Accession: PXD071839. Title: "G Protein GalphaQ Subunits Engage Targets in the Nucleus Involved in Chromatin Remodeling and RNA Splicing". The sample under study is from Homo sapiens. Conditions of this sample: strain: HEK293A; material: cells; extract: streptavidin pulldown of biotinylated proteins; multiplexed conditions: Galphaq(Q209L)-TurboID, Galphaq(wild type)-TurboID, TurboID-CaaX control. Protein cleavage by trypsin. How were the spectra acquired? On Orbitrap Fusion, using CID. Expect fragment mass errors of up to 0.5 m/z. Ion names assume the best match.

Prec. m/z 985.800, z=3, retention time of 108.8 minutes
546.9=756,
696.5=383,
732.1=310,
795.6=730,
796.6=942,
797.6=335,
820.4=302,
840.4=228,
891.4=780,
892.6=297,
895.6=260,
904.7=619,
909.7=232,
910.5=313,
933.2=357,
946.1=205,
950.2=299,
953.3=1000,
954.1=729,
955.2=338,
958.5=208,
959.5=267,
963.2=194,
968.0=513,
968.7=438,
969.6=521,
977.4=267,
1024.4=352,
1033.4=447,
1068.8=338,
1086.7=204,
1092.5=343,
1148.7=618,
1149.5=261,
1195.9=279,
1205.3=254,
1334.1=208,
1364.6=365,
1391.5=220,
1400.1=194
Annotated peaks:
- y7, 820.4
- y8, 891.4
- y13, 1364.6
- b6, 977.4
- b7, 1092.5
- b7^2, 546.9
- b9^2, 696.5
- b10^2, 732.1
- b11^2, 796.6
- b12^2, 840.4
- b13^2, 904.7
- b14^2, 933.2
- b16^2, 1033.4
- b17^2, 1068.8
- b19^2, 1205.3
- b22^2, 1334.1
- b23^2, 1391.5
- b6-H2O, 959.5
- b13-H2O^2, 895.6
- b18^2 or y11, 1148.7
- y8 isotope, 892.6
Suggested sequence: (tmtpro)-RGSENEDLWAESEGTVAC(cam)LGAEDR
Conf.: 99%
Mods: a TMTpro tag on the N-terminus and carbamidomethylation on C18
Theoretical neutral mass: 2954.3637 Da
Bonds covered: 13 of 23
Protein match: Peroxisomal membrane protein PEX13 (PEX13, Q92968)
Protein's organism: Homo sapiens
Measured neutral mass: 2954.378 Da
Residues the ladder does not order: R1-E6, L8-W9, T15-V16, C18-L19, G20-E22